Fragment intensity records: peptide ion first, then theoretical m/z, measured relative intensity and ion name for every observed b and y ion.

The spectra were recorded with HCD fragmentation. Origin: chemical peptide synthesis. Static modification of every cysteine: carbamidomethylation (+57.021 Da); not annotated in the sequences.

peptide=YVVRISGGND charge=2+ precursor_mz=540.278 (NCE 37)
946.510, 0.127 b9
916.485, 0.178 y9
832.468, 0.416 b8
817.416, 1.000 y8
775.446, 0.124 b7
718.348, 0.147 y7
631.393, 0.074 b5
562.247, 0.024 y6
518.309, 0.394 b4
449.163, 0.039 y5
388.227, 0.004 b7++
362.207, 0.028 b3
362.131, 0.032 y4
359.716, 0.009 b6++
316.200, 0.005 b5++
305.109, 0.033 y3
263.139, 0.585 b2
248.088, 0.195 y2
134.045, 0.368 y1

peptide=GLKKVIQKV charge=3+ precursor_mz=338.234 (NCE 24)
767.514, 0.103 b7
714.487, 0.100 y6
639.455, 0.079 b6
586.392, 0.131 y5
526.371, 0.182 b5
487.324, 0.286 y4
478.337, 0.058 y8++
448.308, 0.238 b8++
427.303, 0.163 b4
421.795, 1.000 y7++
384.261, 0.048 b7++
374.240, 0.201 y3
357.747, 0.110 y6++
320.231, 0.068 b6++
299.208, 0.047 b3
293.700, 0.043 y5++
263.689, 0.130 b5++
246.181, 0.212 y2
244.166, 0.093 y4++
214.155, 0.013 b4++
171.113, 0.156 b2
118.086, 0.120 y1

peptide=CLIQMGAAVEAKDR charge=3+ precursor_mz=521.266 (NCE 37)
1175.584, 0.043 y11
1047.525, 0.579 y10
916.485, 0.707 y9
859.463, 0.184 y8
845.401, 0.019 b8
788.426, 0.527 y7
774.364, 0.046 b7
717.389, 0.591 y6
703.327, 0.069 b6
646.305, 0.020 b5
644.838, 0.026 y12++
618.321, 1.000 y5
588.296, 0.066 y11++
524.266, 0.158 y10++
515.265, 0.143 b4
489.278, 0.677 y4
458.746, 0.206 y9++
430.235, 0.084 y8++
418.241, 0.197 y3
394.717, 0.168 y7++
387.206, 0.243 b3
359.198, 0.155 y6++
309.664, 0.032 y5++
290.146, 0.160 y2
274.122, 0.807 b2
245.143, 0.022 y4++
175.119, 0.704 y1

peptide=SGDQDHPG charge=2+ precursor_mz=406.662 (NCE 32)
725.285, 0.411 y7
668.263, 0.370 y6
640.232, 0.025 b6
425.178, 0.374 y4
363.146, 0.221 y7++
334.635, 0.021 y6++
310.151, 0.331 y3
260.088, 0.203 b3
173.092, 1.000 y2
145.061, 0.967 b2

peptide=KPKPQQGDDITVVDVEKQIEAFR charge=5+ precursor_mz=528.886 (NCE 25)
891.505, 0.030 y7
763.410, 0.063 y6
761.399, 0.035 b14++
716.893, 0.041 y12++
703.886, 0.013 b13++
669.357, 0.034 b18+++
667.359, 0.865 y11++
654.351, 0.467 b12++
645.334, 0.130 y17+++
635.351, 0.097 y5
617.825, 1.000 y10++
604.817, 0.554 b11++
560.311, 0.258 y9++
554.293, 0.091 b10++
522.267, 0.094 y4
510.777, 0.145 y8++
507.935, 0.013 b14+++
446.256, 0.071 y7++
445.242, 0.129 y11+++
403.547, 0.027 b11+++
393.224, 0.075 y3
373.877, 0.014 y9+++
322.187, 0.021 y2
318.179, 0.012 y5++
226.155, 0.031 b2
175.119, 0.021 y1